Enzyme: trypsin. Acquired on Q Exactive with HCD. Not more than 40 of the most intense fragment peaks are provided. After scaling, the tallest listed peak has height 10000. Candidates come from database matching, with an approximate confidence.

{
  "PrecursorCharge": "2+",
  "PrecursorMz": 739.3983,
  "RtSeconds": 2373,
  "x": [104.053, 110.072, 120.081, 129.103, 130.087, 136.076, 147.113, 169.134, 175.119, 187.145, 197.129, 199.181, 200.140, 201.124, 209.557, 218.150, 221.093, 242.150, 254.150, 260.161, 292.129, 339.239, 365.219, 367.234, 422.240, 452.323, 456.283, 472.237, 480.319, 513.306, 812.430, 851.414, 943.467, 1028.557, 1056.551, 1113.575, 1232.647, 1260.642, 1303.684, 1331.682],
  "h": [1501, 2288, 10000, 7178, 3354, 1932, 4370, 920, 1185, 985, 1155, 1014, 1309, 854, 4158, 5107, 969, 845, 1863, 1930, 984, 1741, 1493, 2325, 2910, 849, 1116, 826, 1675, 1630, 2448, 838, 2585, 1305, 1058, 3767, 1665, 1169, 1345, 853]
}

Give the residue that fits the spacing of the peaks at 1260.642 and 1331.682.
The gap is 71.040, which matches alanine (A), residue mass 71.037.

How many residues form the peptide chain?
The peptide is 13 residues long.

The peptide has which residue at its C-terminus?
Lysine (K)

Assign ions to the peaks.
- 147.113: y1 +K
- 218.150: y2 +A
- 365.219: y3 +F
- 422.240: y4 +G
- 242.150: b2 +LQ
- 812.430: b7
- 943.467: b8 +M
- 472.237: b8²⁺
- 1056.551: b9 +I
- 1113.575: b10 +G
- 1260.642: b11 +F
- 1331.682: b12 +A
- 129.103: y1-H2O
- 130.087: y1-NH3
- 200.140: y2-H2O
- 201.124: y2-NH3
- 1028.557: a9
- 1232.647: a11
- 1303.684: a12
- 104.053: immonium M
- 120.081: immonium F

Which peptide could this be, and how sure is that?
LQDRGLEMIGFAK, very high

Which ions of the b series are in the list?
b2, b7, b8, b9, b10, b11 and b12.

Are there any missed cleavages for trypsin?
Uncut after R4; total 1.

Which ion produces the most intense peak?
It is immonium F at m/z 120.081: the immonium ion of phenylalanine.